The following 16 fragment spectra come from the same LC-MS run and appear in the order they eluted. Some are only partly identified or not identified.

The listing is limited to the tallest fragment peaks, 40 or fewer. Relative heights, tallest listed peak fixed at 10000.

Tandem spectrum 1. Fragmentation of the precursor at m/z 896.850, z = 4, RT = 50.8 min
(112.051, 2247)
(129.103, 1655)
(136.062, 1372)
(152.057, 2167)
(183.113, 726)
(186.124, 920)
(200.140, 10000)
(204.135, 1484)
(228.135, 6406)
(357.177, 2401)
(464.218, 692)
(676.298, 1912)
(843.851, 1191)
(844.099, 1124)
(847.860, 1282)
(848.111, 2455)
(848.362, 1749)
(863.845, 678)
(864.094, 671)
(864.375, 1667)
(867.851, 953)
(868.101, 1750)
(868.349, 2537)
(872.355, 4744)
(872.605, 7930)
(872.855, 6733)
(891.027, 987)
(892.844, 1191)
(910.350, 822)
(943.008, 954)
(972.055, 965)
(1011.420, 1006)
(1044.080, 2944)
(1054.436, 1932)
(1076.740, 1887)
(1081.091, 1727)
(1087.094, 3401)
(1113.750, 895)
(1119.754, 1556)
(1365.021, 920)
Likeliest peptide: NLESEGKPEDEGS(ph)TEDEGKS(ph)DEEEKPDMEGK [very weak, 25%] or NLESEGKPEDEGST(ph)EDEGKS(ph)DEEEKPDMEGK [very weak, 10%] or NLESEGKPEDEGS(ph)T(ph)EDEGKSDEEEKPDMEGK [very weak, 10%]
Peak annotations (first sequence):
204.135  y2
464.218  y4
676.298  y6
943.008  y24 3+
1076.740  y28 3+
1119.754  y29 3+
228.135  b2
357.177  b3
129.103  y1-H2O
186.124  y2-H2O
1365.021  y24-H3PO4 2+
200.140  a2
872.355  parent-H3PO4 4+
872.605  parent-H3PO4 4+ isotope
872.855  parent-H3PO4 4+ 2nd isotope

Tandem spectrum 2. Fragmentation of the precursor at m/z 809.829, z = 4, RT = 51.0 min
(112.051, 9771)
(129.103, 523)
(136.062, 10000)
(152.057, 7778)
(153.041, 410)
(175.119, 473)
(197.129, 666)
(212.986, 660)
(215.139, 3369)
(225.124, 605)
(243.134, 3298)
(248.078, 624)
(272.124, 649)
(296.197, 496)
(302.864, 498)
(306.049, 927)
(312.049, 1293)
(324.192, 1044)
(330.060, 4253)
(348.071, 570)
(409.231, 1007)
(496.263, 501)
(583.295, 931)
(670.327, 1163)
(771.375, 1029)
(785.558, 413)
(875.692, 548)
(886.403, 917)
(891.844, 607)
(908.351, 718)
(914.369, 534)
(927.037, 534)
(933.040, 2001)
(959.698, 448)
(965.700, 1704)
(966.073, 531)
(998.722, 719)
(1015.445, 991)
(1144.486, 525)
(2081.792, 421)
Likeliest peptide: ELVGDTGSQEGDHEPSGS(ph)ETEEDTSSSPHR [weak, 40%] or ELVGDTGSQEGDHEPS(ph)GSETEEDTSSSPHR [very weak, 35%] or ELVGDTGSQEGDHEPSGSET(ph)EEDTSSSPHR [very weak, 10%]
Peak annotations (first sequence):
175.119  y1
409.231  y3
496.263  y4
583.295  y5
670.327  y6
771.375  y7
886.403  y8
1015.445  y9
1144.486  y10
891.844  y16 2+
908.351  y25 3+
965.700  y27 3+
998.722  y28 3+
243.134  b2
225.124  b2-H2O
324.192  b3-H2O
215.139  a2
272.124  internal-VGD

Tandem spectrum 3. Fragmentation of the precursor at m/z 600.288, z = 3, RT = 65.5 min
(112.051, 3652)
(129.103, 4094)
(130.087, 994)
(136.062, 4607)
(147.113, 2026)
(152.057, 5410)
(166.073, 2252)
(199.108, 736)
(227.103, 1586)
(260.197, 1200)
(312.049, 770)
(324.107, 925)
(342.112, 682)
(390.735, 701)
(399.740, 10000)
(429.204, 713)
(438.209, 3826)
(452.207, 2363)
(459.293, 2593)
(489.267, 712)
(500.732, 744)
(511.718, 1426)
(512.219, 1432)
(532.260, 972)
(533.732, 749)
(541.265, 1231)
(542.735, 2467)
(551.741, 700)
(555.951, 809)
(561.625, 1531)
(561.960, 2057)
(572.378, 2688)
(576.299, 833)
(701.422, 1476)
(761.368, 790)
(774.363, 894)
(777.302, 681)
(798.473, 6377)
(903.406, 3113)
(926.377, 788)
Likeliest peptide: KVSSSSES(ph)EPELAQLK [strong, 85%] or KVSSSS(ph)ESEPELAQLK [very weak, 10%]
Peak annotations (first sequence):
147.113  y1
260.197  y2
459.293  y4
572.378  y5
701.422  y6
798.473  y7
399.740  y7 2+
489.267  b5
576.299  b6
129.103  y1-H2O
130.087  y1-NH3
390.735  y7-H2O 2+
774.363  b8-H3PO4
903.406  b9-H3PO4
452.207  b9-H3PO4 2+
500.732  b10-H3PO4 2+
199.108  internal-EP-CO
227.103  internal-EP

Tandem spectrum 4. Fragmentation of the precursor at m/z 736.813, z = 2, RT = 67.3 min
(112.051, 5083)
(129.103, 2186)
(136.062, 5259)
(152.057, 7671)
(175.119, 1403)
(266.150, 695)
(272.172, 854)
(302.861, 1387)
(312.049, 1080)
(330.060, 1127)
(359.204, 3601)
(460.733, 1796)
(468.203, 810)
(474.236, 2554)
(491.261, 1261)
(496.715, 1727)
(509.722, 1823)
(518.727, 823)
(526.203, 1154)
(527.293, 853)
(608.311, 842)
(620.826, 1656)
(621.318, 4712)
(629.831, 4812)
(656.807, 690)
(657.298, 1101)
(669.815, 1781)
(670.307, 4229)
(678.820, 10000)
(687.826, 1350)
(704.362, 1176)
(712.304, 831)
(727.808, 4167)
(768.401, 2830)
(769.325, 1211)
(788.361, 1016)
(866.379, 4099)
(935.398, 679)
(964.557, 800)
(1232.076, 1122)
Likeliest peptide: QPLTS(ph)PGSVS(ph)PSR [very strong, 98%]
Peak annotations:
175.119  y1
359.204  y3
526.203  y4
712.304  y6
769.325  y7
866.379  y8
527.293  y5-H3PO4
768.401  y8-H3PO4
935.398  y9-H3PO4
468.203  y9-H3PO4 2+
518.727  y10-H3PO4 2+
687.826  parent-H3PO4 2+
727.808  parent-H2O 2+

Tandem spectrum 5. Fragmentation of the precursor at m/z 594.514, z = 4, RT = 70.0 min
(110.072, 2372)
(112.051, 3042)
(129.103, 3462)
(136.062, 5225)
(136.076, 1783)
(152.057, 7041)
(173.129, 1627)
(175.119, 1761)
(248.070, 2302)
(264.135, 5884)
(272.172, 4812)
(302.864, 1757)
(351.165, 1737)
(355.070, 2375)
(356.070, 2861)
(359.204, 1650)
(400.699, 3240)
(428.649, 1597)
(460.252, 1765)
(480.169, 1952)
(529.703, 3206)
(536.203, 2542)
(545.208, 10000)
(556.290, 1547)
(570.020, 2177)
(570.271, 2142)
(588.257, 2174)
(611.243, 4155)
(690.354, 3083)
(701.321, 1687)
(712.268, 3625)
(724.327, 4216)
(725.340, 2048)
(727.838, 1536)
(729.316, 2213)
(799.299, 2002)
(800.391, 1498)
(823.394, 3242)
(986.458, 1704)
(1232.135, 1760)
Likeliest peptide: TDHGAEIVYKS(ph)PVVS(ph)GDTSPR [strong, 90%] or TDHGAEIVYKS(ph)PVVSGDT(ph)SPR [very weak, 5%]
Peak annotations (first sequence):
175.119  y1
272.172  y2
359.204  y3
460.252  y4
799.299  y7
611.243  b6
724.327  b7
823.394  b8
986.458  b9
701.321  y7-H3PO4
351.165  y7-H3PO4 2+
800.391  y8-H3PO4
400.699  y8-H3PO4 2+
727.838  y13-H3PO4 2+
690.354  b13-H3PO4 2+
570.020  parent-H3PO4 4+
110.072  imm(H)
136.076  imm(Y)
570.271  parent-H3PO4 4+ isotope

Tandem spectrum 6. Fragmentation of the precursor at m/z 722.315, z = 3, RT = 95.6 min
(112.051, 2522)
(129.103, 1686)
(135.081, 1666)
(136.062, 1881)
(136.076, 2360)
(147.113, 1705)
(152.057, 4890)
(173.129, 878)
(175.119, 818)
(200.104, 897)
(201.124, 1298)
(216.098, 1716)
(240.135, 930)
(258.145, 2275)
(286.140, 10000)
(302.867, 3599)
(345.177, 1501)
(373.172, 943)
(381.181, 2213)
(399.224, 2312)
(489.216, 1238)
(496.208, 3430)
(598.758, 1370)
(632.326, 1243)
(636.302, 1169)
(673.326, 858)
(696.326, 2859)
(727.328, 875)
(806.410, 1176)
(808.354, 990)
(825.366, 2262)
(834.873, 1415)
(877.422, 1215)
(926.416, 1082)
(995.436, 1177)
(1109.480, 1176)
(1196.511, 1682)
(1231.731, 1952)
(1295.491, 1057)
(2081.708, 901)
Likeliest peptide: GDIISQSGLSNS(ph)TESLDSM(ox)K [strong, 85%] or GDIISQSGLS(ph)NSTESLDSM(ox)K [very weak, 10%]
Peak annotations (first sequence):
147.113  y1
381.181  y3
496.208  y4
696.326  y6
825.366  y7
926.416  y8
286.140  b3
399.224  b4
129.103  y1-H2O
632.326  y6-CH4SO
995.436  y9-H3PO4
1109.480  y10-H3PO4
1196.511  y11-H3PO4
598.758  y11-H3PO4 2+
727.328  y14-H3PO4 2+
834.873  y16-H3PO4 2+
258.145  a3
173.129  internal-IS-CO
201.124  internal-IS
216.098  internal-SQ
345.177  internal-SGLS

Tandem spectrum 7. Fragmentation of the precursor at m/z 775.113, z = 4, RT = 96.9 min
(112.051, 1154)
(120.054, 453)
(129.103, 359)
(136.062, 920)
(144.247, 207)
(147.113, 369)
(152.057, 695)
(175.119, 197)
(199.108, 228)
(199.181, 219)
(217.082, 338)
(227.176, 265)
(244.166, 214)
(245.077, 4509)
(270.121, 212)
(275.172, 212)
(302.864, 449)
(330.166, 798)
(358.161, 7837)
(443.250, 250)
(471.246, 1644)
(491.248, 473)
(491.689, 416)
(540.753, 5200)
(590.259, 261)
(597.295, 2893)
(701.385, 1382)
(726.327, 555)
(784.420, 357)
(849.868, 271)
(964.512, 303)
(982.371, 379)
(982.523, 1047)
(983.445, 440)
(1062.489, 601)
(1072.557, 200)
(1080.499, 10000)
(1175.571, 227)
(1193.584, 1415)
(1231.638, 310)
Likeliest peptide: KAPQSLEVM(ox)AIESPPPPEPTPADC(cam)QS(ph)PK [weak, 60%]
Peak annotations:
147.113  y1
244.166  y2
982.371  y8
491.689  y8 2+
129.103  y1-H2O

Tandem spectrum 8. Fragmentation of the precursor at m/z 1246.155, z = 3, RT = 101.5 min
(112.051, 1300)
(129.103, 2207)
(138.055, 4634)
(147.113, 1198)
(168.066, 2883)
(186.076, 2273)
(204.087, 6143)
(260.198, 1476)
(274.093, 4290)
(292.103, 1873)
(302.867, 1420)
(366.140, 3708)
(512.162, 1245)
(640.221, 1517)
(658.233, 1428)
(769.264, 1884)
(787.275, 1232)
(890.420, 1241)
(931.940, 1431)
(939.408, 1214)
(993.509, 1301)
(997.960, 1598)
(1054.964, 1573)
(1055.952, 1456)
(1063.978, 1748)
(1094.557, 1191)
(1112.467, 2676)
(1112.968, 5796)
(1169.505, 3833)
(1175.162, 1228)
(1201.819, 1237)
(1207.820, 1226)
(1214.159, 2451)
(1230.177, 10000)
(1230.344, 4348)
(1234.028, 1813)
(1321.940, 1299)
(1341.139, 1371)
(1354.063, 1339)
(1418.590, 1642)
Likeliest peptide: ESES(ph)DQEQEEEIDMTS(ph)EKNDETESTETSVLK [very weak, 25%] or ES(ph)ESDQEQEEEIDMTS(ph)EKNDETESTETSVLK [very weak, 25%] or ESES(ph)DQEQEEEIDMT(ph)SEKNDETESTETSVLK [very weak, 15%] or ES(ph)ESDQEQEEEIDMT(ph)SEKNDETESTETSVLK [very weak, 10%]
Peak annotations (first sequence):
147.113  y1
260.198  y2
993.509  y9
1094.557  y10
1054.964  y18 2+
1112.467  y19 2+
1321.940  b21 2+
129.103  y1-H2O
1354.063  y23-NH3 2+
658.233  b6-H3PO4
787.275  b7-H3PO4
1112.968  y19 2+ isotope

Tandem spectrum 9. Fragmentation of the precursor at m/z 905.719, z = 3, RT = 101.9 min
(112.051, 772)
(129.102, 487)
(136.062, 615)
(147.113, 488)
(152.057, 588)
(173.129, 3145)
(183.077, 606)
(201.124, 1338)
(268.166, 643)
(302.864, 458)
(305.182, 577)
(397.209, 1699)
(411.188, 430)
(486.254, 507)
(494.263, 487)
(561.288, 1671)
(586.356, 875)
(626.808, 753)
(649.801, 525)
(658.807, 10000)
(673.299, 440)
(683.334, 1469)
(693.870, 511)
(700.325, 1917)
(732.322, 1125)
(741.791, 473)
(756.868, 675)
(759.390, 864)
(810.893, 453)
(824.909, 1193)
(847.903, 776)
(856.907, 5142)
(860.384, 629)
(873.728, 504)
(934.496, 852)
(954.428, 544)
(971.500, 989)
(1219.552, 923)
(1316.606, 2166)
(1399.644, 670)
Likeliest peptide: unidentified

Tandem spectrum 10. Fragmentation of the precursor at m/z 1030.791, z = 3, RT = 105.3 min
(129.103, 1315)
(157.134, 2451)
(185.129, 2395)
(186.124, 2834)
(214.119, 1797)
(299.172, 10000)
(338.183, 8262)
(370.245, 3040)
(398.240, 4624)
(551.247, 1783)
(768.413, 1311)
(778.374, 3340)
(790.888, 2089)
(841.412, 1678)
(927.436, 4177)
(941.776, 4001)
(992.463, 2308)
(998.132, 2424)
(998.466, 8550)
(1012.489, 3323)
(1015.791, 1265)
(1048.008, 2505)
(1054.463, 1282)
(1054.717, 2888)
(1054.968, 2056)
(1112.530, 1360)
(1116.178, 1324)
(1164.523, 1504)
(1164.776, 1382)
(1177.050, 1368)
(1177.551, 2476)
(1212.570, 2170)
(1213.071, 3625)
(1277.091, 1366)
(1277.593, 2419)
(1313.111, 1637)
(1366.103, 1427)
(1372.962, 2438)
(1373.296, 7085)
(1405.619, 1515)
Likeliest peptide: S(ph)TPTAEAEEAGIGDTPSLEDEAAGHVTQAR [weak, 55%] or ST(ph)PTAEAEEAGIGDTPSLEDEAAGHVTQAR [very weak, 30%] or STPT(ph)AEAEEAGIGDTPSLEDEAAGHVTQAR [very weak, 5%]
Peak annotations (first sequence):
768.413  y7
790.888  y15 2+
841.412  y16 2+
927.436  y18 2+
1012.489  y20 2+
1048.008  y21 2+
1112.530  y22 2+
1177.050  y23 2+
1212.570  y24 2+
1277.091  y25 2+
998.132  parent-H3PO4 3+
299.172  internal-AGIG
338.183  internal-HVT
1177.551  y23 2+ isotope
1213.071  y24 2+ isotope
1277.593  y25 2+ isotope

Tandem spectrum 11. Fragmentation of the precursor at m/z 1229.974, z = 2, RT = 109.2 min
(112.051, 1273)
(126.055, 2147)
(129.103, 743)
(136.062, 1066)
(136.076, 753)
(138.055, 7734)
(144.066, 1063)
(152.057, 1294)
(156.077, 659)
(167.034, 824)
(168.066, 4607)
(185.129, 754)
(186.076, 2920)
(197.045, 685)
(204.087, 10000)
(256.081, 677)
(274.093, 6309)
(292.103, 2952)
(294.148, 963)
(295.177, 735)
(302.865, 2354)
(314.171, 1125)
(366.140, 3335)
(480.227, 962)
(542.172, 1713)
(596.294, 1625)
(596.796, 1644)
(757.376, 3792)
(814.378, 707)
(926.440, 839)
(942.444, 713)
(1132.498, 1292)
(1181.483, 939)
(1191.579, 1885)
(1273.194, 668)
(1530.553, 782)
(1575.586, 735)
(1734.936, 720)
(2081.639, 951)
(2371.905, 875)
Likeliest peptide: IAELEEEQS(ph)QGSTTNS(ph)DWM(ox)K [very weak, 30%] or IAELEEEQSQGS(ph)TTNS(ph)DWM(ox)K [very weak, 20%] or IAELEEEQS(ph)QGSTT(ph)NSDWM(ox)K [very weak, 5%] or IAELEEEQSQGST(ph)TNS(ph)DWM(ox)K [very weak, 5%]
Peak annotations (first sequence):
294.148  y2
480.227  y3
185.129  b2
314.171  b3
814.378  b7
942.444  b8
129.103  y1-H2O

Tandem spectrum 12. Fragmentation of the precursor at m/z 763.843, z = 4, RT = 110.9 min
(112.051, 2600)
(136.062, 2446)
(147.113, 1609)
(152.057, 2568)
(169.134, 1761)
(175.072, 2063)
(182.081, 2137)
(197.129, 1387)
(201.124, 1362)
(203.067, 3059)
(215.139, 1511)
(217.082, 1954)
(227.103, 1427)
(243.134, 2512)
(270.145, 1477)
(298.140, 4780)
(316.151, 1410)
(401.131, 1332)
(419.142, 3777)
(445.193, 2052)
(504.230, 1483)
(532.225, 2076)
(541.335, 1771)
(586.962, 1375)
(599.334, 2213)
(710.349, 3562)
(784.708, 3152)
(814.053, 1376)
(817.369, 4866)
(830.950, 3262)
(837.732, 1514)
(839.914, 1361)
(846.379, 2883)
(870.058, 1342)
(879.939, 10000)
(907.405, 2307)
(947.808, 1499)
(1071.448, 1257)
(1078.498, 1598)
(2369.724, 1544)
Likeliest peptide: DSLEASPVLEDNSSHKT(ph)PDS(ph)LEPSPLK [weak, 40%] or DSLEASPVLEDNS(ph)SHKT(ph)PDSLEPSPLK [very weak, 10%] or DSLEASPVLEDNSS(ph)HKT(ph)PDSLEPSPLK [very weak, 10%] or DSLEASPVLEDNS(ph)SHKTPDS(ph)LEPSPLK [very weak, 5%]
Peak annotations (first sequence):
147.113  y1
541.335  y5
817.369  y21 3+
846.379  y22 3+
870.058  y23 3+
203.067  b2
316.151  b3
445.193  b4
1078.498  y19-H3PO4 2+
298.140  b3-H2O
175.072  a2

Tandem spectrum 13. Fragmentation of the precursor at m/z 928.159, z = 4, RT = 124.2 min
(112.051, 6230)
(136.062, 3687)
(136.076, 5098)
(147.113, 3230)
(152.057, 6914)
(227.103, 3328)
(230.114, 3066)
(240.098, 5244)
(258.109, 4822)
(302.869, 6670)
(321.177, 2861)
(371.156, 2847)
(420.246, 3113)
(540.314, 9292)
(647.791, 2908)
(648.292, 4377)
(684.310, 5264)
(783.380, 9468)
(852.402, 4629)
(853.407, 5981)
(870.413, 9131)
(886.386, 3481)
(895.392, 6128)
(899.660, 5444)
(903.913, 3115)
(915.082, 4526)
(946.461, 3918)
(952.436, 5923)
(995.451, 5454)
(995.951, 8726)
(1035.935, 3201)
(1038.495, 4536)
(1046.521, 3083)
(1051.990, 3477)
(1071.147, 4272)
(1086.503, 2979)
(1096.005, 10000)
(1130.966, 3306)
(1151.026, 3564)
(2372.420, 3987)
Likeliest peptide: DRWPEVSPEDT(ph)QSLSLSEES(ph)PSKETSLDVSSK [weak, 40%] or DRWPEVSPEDT(ph)QSLSLSEESPS(ph)KETSLDVSSK [very weak, 10%] or DRWPEVS(ph)PEDTQSLSLSEES(ph)PSKETSLDVSSK [very weak, 10%] or DRWPEVSPEDT(ph)QSLSLSEESPSKETS(ph)LDVSSK [very weak, 5%]
Peak annotations (first sequence):
147.113  y1
321.177  y3
420.246  y4
895.392  y16 2+
995.451  y18 2+
1051.990  y19 2+
684.310  b5
783.380  b6
870.413  b7
886.386  y16-H2O 2+
946.461  y18-H3PO4 2+
1046.521  y20-H3PO4 2+
1086.503  y20-H2O 2+
1151.026  y21-NH3 2+
852.402  b7-H2O
647.791  b11-H3PO4 2+
648.292  b11-H3PO4 2+ isotope
995.951  y18 2+ isotope

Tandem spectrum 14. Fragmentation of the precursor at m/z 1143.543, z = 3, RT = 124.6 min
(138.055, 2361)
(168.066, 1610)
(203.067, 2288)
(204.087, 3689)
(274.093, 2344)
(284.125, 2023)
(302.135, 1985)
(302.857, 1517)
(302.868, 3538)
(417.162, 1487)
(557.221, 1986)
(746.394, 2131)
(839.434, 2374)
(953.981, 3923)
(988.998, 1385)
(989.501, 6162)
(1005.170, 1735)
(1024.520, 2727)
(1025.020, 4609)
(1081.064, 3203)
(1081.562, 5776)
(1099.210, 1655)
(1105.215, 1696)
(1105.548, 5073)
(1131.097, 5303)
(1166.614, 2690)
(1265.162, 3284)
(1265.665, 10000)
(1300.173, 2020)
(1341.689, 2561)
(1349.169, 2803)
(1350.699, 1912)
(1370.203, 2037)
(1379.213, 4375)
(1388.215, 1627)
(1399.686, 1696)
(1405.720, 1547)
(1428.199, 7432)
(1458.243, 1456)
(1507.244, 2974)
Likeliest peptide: DSVDSAGTS(ph)PTAVLAAGEEVGAGGGPGGGRPGAGTPLR [weak, 50%]
Peak annotations:
746.394  y18 2+
988.998  y23 2+
1024.520  y24 2+
1081.064  y25 2+
1265.162  y29 2+
203.067  b2
302.135  b3
417.162  b4
284.125  b3-H2O
557.221  b6-H2O
1025.020  y24 2+ isotope
1081.562  y25 2+ isotope

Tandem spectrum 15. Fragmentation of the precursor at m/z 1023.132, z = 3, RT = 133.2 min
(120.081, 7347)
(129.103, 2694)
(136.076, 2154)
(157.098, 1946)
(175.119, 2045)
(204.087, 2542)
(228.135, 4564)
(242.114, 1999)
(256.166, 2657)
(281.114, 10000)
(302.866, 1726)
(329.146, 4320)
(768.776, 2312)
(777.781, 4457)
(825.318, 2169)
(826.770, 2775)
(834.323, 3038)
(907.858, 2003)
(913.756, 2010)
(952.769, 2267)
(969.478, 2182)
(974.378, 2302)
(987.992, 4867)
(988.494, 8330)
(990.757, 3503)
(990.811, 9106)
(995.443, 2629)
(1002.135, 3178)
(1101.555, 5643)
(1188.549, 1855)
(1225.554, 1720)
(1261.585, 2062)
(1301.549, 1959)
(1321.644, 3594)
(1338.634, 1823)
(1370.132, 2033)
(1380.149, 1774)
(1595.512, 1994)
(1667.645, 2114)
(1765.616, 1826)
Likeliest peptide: SPGSPVGEGTGS(ph)PPKWQIGEQEFEALM(ox)R [moderate, 75%] or SPGSPVGEGT(ph)GSPPKWQIGEQEFEALM(ox)R [very weak, 15%]
Peak annotations (first sequence):
175.119  y1
1225.554  y10
1338.634  y11
987.992  y16 2+
1370.132  y24 2+
242.114  b3
329.146  b4
995.443  b12-H3PO4
157.098  a2
120.081  imm(F)
988.494  y16 2+ isotope

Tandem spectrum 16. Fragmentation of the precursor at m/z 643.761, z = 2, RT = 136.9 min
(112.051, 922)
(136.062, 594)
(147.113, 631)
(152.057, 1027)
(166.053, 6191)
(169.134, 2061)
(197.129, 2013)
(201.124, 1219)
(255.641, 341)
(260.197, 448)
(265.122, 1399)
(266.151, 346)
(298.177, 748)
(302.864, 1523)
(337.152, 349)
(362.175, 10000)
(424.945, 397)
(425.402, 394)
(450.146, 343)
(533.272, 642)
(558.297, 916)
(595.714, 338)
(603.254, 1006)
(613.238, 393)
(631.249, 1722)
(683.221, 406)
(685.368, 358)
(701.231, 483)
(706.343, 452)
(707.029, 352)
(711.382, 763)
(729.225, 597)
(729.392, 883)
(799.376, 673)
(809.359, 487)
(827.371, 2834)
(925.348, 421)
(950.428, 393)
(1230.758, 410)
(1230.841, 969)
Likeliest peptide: S(ph)PTS(ph)PVPVPVM(ox) [moderate, 70%] or SPT(ph)S(ph)PVPVPVM(ox) [very weak, 10%] or S(ph)PT(ph)SPVPVPVM(ox) [very weak, 5%]
Peak annotations (first sequence):
166.053  y1
265.122  y2
362.175  y3
558.297  y5
729.225  b6
925.348  b8
201.124  y2-CH4SO
298.177  y3-CH4SO
631.249  b6-H3PO4
827.371  b8-H3PO4
701.231  a6
169.134  internal-PV-CO
197.129  internal-PV

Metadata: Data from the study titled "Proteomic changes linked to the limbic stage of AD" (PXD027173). The sample comes from Homo sapiens. Sample details: material: brain tissue, entorhinal cortex; clinical group: Alzheimer's disease (Braak stage III-IV); extract: Fe(III)-IMAC phosphopeptide enrichment. Cleavage enzyme: trypsin. Peptides were fragmented with HCD and the spectra were recorded on Q Exactive HF.